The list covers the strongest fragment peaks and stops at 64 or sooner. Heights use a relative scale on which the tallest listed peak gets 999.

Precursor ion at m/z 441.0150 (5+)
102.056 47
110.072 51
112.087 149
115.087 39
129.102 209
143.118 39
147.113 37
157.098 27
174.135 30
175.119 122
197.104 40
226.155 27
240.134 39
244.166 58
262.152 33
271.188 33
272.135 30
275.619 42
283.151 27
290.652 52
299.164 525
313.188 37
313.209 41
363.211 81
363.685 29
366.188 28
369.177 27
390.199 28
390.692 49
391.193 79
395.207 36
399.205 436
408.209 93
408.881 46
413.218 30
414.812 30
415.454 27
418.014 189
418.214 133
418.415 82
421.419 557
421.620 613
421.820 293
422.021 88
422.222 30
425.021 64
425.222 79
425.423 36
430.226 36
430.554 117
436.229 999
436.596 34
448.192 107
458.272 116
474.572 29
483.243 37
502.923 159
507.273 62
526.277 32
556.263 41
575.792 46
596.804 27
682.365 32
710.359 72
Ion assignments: none made
Hits: unassigned

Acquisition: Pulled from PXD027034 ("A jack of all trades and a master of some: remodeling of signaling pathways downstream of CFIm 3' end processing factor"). The analysed material came from Homo sapiens. The sample: material: cultured cells (cell line). Instrument used: Q Exactive HF.